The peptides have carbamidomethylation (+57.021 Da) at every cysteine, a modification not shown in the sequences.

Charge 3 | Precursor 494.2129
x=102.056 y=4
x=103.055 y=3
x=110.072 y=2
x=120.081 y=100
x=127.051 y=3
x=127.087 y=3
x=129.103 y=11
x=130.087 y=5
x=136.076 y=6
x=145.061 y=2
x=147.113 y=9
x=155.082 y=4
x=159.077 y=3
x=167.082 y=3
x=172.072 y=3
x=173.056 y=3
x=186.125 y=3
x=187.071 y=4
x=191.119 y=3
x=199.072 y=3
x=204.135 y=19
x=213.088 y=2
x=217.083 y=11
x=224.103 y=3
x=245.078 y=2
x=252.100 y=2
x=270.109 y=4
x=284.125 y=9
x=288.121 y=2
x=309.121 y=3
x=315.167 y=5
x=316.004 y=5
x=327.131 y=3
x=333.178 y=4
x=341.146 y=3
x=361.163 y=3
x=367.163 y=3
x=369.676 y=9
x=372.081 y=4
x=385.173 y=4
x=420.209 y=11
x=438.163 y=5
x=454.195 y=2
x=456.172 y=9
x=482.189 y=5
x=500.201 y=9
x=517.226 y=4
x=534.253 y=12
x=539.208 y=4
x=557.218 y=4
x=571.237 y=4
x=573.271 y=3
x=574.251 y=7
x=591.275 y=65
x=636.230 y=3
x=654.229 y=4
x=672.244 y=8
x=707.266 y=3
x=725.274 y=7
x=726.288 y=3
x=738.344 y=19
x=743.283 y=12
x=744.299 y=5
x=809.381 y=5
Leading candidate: DGPGETDAFGNSEGK - confident, 99%
Modifications: none | Molecular formula: C60H89N17O27 | Calculated mass: 1479.6114 Da | Matched intensity: 87% | Bond coverage: 13 of 14 | Protein: Glutaminase kidney isoform, mitochondrial (GLS, O94925) | Order not shown by the fragments: D1-G2
Fragment matches: E immonium = 102.056 | F immonium = 120.081 | internal-GP-28 = 127.087 | y1-18 = 129.103 | y1-17 = 130.087 | a2 = 145.061 | y1 = 147.113 | internal-GP = 155.082 | internal-GE-28 = 159.077 | internal-GN = 172.072 | b2 = 173.056 | y2-18 = 186.125 | internal-GE = 187.071 | internal-TD-18 = 199.072 | y2 = 204.135 | internal-TD = 217.083 | b3-18 = 252.100 | b3 = 270.109 | internal-PGE = 284.125 | internal-GET = 288.121 | b4-18 = 309.121 | y3-18 = 315.167 | b4 = 327.131 | y3 = 333.178 | internal-GPGE = 341.146 | y7-17^2+ = 361.163 | y7^2+ = 369.676 | internal-PGET = 385.173 | y4 = 420.209 | b5-18 = 438.163 | y9-17^2+ = 454.195 | b5 = 456.172 | internal-PGETD = 500.201 | y5-17 = 517.226 | y5 = 534.253 | b6-18 = 539.208 | b6 = 557.218 | internal-PGETDA = 571.237 | y6-17 = 574.251 | y6 = 591.275 | b7 = 672.244 | b8-18 = 725.274 | y7 = 738.344 | b8 = 743.283 | y8 = 809.381

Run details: organism=Homo sapiens. The sample: material: colorectal tissue, microdissected cells (FFPE); clinical group: adenoma. Digested with trypsin. Fragmented using HCD.